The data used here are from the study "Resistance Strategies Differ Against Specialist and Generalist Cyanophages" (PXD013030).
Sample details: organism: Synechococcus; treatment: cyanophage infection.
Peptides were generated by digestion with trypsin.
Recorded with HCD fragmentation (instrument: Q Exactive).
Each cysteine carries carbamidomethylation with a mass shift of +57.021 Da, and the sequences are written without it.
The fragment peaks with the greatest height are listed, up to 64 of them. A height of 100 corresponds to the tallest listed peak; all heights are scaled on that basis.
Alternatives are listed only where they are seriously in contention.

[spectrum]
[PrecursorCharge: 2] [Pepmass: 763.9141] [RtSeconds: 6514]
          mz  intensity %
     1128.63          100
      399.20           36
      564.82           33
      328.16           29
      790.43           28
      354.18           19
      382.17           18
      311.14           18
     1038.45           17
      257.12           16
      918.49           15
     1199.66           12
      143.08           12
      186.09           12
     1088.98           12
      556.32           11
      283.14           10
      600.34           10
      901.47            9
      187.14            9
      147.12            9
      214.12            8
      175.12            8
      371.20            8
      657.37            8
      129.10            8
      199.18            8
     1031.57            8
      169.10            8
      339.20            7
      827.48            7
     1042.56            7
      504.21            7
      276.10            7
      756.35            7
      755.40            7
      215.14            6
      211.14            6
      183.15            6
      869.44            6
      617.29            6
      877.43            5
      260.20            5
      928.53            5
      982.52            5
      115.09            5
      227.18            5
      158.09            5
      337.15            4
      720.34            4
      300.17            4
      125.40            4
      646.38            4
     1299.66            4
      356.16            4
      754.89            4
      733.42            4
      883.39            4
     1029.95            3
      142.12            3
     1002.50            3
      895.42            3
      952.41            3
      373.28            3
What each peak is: 147.12 y1; 260.20 y2; 373.28 y3; 646.38 y6; 733.42 y7; 790.43 y8; 918.49 y9; 1031.57 y10; 1128.63 y11; 564.82 y11++; 1199.66 y12; 600.34 y12++; 143.08 b2; 214.12 b3; 328.16 b4; 399.20 b5; 901.47 y9-NH3; 311.14 b4-NH3; 382.17 b5-NH3; 115.09 a2; 300.17 a4; 371.20 a5; 755.40 precursor-NH3++; 158.09 int(AN-CO); 183.15 int(PI-CO); 186.09 int(AN); 211.14 int(PI); 257.12 int(AAN); 283.14 int(NAP); 339.20 int(PIQ); 354.18 int(ANAP)
Top candidate: AAANAPIQGSSADIIK
Assignment confidence: 99%
Mods: none | Calculated mass: 1525.8100 Da | Error: +2.4 ppm | Share of listed intensity explained: 70% | Precursor neutral mass: 1525.814 Da | Stretches of unproven order: S11-D13
Likely also present: LIEQNTGLTPQGVR, 2+, precursor 763.42. Ions: 175.12 y1; 227.18 b2; 556.32 y5; 657.37 y6; 928.53 y9; 1042.56 y10